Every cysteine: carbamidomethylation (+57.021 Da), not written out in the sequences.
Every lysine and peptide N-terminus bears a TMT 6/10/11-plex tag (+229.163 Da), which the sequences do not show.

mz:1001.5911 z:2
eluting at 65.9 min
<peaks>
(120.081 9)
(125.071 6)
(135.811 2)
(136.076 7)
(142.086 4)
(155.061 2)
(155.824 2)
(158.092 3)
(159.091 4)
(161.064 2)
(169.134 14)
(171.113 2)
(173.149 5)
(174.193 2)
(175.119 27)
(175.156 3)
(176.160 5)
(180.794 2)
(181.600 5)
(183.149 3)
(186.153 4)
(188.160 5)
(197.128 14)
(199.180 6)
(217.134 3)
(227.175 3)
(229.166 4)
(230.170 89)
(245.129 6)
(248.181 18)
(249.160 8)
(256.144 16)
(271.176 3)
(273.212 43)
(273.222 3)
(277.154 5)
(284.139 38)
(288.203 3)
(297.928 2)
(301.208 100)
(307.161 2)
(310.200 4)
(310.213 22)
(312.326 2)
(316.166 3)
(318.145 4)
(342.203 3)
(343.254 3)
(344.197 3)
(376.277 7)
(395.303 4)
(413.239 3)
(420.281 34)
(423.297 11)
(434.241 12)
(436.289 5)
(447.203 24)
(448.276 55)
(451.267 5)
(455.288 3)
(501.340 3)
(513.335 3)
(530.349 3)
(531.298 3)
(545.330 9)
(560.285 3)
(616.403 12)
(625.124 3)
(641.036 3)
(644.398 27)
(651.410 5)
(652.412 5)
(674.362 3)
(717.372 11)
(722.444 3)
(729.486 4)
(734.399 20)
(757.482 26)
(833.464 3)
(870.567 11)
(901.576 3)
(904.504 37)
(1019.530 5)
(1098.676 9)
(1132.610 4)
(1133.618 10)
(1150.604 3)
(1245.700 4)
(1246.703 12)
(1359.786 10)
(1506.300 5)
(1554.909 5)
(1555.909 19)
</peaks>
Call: AFPVLLLDAVPWYLR
Conf.: very strong
Calculated mass: 2001.1654 Da
Bonds covered: 13 of 14
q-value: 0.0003
Precursor neutral mass: 2001.168 Da
Order not fixed by the main ion series: P11-W12
Fragment ions: imm F 120.08, imm Y 136.08, y1-NH3 158.09, imm W 159.09, PV-CO internal 169.13, AV internal 171.11, y1 175.12, PV internal 197.13, LL-CO internal 199.18, FP-CO internal 217.13, LL internal 227.18, tag ion 230.17, FP internal 245.13, YL-CO internal 249.16, PW-CO internal 256.14, y2-NH3 271.18, a1 273.21, YL internal 277.15, PW internal 284.14, y2 288.20, b1 301.21, PVL internal 310.21, LLD internal 342.20, FPV internal 344.20, LLDA internal 413.24, a2 420.28, PVLL internal 423.30, y3-NH3 434.24, PWY internal 447.20, b2 448.28, y3 451.27, LLLD internal 455.29, b3 545.33, PWYL internal 560.29, a4 616.40, b4 644.40, PVLLLD internal 651.41, y5-NH3 717.37, a5 729.49, y5 734.40, b5 757.48, y6 833.46, b6 870.57, y7 904.50, y8 1019.53, b8 1098.68, y9 1132.61, y10 1245.70, y13 1554.91

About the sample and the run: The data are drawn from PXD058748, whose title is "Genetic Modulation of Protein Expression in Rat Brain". Taxon: Rattus norvegicus. Sample conditions: material: whole brain. Protein cleavage by trypsin. Instrument = Orbitrap Fusion; fragmentation = HCD.